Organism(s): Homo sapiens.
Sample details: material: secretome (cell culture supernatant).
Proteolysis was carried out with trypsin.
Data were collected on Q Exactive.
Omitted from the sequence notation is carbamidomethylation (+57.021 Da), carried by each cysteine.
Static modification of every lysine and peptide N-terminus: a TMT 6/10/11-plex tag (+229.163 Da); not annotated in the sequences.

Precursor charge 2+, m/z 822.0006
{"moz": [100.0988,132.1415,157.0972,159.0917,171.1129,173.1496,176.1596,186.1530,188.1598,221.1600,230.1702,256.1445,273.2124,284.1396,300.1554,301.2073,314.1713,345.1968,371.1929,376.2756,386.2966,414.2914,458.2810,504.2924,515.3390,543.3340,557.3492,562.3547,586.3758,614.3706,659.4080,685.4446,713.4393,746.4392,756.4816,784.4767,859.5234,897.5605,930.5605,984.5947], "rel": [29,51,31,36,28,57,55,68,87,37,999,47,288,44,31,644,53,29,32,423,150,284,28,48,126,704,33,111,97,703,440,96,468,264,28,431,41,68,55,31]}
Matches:
1) AIEAVAISPWK	99%
Formula: C72[13C]8H129N15[15N]2O19
Theoretical neutral mass: 1641.9860 Da
Mass error: +0.4 ppm
Matched intensity: 92%
Bonds covered: 10 of 10
Fragment assignments: imm. W = 159.0917, int(AV) = 171.1129, intact tag = 230.1702, int(PW-CO) = 256.1445, a1 = 273.2124, int(PW) = 284.1396, int(EAV) = 300.1554, b1 = 301.2073, int(IEA) = 314.1713, int(EAVA) = 371.1929, y1 = 376.2756, a2 = 386.2966, b2 = 414.2914, a3 = 515.3390, b3 = 543.3340, y2 = 562.3547, a4 = 586.3758, b4 = 614.3706, y3 = 659.4080, a5 = 685.4446, b5 = 713.4393, y4 = 746.4392, a6 = 756.4816, b6 = 784.4767, y5 = 859.5234, b7 = 897.5605, y6 = 930.5605, b8 = 984.5947